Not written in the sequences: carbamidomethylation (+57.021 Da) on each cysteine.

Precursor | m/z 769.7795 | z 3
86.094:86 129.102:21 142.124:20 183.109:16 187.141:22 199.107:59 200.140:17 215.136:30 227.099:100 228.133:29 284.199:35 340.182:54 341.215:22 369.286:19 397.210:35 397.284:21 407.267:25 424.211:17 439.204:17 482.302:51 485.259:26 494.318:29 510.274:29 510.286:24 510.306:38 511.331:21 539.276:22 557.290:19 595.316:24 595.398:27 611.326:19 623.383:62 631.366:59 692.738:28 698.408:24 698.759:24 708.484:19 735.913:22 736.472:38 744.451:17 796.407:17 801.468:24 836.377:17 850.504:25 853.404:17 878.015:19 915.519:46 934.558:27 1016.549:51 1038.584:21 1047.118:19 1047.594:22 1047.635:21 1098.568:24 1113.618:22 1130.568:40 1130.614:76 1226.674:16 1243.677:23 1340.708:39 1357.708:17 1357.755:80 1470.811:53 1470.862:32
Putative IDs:
* LTPELGLILNLNTNGLHSFLK: 99%
Mods: none
Molecular formula: C106H175N27O30
Monoisotopic mass: 2306.2998 Da
Error: +7.3 ppm
Explained intensity: 43%
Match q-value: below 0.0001
Source protein: Protein mono-ADP-ribosyltransferase PARP4 (PARP4, Q9UKK3)
Organism: Homo sapiens
Observed mass: 2306.317 Da
Order taken from the database: L1-T2, P3-I8, H17-S18, F19-K21
Ion assignments: 407.267 -> y3; 631.366 -> y5; 744.451 -> y6; 801.468 -> y7; 915.519 -> y8; 1016.549 -> y9; 1130.614 -> y10; 1243.677 -> y11; 1357.708 -> y12; 1470.811 -> y13; 735.913 -> y13²⁺; 1047.118 -> y19²⁺; 215.136 -> b2; 129.102 -> y1-H2O; 557.290 -> y10-NH3²⁺; 1226.674 -> y11-NH3; 1340.708 -> y12-NH3; 1038.584 -> y19-NH3²⁺; 1047.594 -> b10-NH3; 187.141 -> a2; 284.199 -> a3; 397.210 -> internal PELG; 397.284 -> internal LGLI; 623.383 -> internal PELGLI; 86.094 -> Imm-L/I

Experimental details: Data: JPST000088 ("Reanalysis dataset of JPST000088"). The biological material was derived from Homo sapiens. The protein sample was treated with trypsin for digestion. Measurements were performed with TripleTOF 5600 as the instrument.